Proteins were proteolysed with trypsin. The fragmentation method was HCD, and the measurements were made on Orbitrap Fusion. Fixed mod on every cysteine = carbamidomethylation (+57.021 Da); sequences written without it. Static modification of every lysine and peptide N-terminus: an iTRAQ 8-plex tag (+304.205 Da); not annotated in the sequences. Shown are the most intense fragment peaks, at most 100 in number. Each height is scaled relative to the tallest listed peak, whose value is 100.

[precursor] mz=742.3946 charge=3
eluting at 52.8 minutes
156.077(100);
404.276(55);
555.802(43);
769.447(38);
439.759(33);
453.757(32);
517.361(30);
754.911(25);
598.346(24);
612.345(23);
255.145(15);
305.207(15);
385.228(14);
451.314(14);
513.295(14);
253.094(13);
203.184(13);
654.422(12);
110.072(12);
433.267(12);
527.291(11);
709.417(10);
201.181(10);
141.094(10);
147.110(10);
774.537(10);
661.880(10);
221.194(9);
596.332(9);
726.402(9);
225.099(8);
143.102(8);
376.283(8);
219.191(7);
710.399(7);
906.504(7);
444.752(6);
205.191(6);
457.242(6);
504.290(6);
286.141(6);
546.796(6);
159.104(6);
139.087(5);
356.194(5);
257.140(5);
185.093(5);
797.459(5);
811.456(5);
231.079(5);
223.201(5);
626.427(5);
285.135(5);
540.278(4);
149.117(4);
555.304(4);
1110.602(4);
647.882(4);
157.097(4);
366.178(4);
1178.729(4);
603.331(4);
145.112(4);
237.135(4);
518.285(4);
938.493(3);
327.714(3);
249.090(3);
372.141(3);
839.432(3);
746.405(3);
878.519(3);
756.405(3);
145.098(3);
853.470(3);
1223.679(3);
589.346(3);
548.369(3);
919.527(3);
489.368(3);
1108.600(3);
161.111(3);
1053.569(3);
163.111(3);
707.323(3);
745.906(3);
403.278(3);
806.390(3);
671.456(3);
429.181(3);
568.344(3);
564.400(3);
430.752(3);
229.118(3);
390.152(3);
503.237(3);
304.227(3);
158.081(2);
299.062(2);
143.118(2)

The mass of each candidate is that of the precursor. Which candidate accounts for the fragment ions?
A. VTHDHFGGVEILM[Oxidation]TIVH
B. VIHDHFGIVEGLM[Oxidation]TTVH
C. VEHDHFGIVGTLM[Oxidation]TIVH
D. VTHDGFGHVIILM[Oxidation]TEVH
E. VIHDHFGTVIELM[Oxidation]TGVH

B

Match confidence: 99%
Ions assigned:
  110.07 imm. H
  156.08 y1
  225.10 internal-HD-CO
  229.12 internal-VE
  231.08 internal-M[Oxidation]T-H2O
  237.14 y2-H2O
  249.09 internal-M[Oxidation]T
  253.09 internal-HD
  255.15 y2
  257.14 internal-HF-CO
  285.14 internal-HF
  286.14 internal-VEG
  327.71 b3++
  356.19 y3
  366.18 internal-IHD
  376.28 a1
  385.23 b4++
  390.15 internal-HDH
  404.28 b1
  444.75 b5-H2O++
  453.76 b5++
  457.24 y4
  489.37 a2
  503.24 internal-IHDH
  517.36 b2
  518.29 b6-H2O++
  527.29 b6++
  540.28 y5-CH4SO
  546.80 b7-H2O++
  555.80 b7++
  603.33 b8-H2O++
  612.35 b8++
  626.43 a3
  654.42 b3
  661.88 b9++
  726.40 b10++
  745.91 b11-H2O++
  746.41 b11-H2O++ 13C
  754.91 b11++
  769.45 b4
  811.46 b12++
  906.50 b5
  938.49 y9-CH4SO
  1053.57 b6
  1108.60 y11-CH4SO
  1110.60 b7
  1223.68 b8